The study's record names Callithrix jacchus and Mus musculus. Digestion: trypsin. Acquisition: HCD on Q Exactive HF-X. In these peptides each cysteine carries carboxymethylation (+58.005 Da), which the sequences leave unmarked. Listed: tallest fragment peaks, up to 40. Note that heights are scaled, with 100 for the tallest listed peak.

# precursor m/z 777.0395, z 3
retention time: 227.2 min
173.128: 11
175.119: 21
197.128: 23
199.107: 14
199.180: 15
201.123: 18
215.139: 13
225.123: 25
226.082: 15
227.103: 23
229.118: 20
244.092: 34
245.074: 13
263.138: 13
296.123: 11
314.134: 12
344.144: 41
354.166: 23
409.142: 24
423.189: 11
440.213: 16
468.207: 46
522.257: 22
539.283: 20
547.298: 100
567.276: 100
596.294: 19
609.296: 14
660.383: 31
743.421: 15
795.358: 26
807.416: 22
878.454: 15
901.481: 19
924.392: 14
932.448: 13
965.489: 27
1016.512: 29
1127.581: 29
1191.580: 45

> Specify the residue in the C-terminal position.
R = arginine.

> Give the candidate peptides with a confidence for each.
[Gln->pyro-Glu]-QLENVLDDLDPESAM[Oxidation]LPAGFR
Certainty: very high, 99%

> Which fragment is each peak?
175.119 y1+, 197.128 a2+, 199.107 internal PE-CO, 201.123 internal LD-CO, 225.123 b2+, 226.082 internal EN-H2O, 227.103 internal PE, 229.118 internal LD, 244.092 internal EN, 296.123 internal PES-H2O, 314.134 internal PES, 344.144 internal LDD, 354.166 b3+, 440.213 a4+, 468.207 b4+, 539.283 a5+, 547.298 y5+, 567.276 b5+, 596.294 y11++, 660.383 y6+, 743.421 y7-CH4SO+, 807.416 y7+, 878.454 y8+, 901.481 y9-CH4SO+, 965.489 y9+, 1127.581 y11-CH4SO+, 1191.580 y11+

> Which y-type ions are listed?
y1, y5, y6, y7, y8, y9 and y11.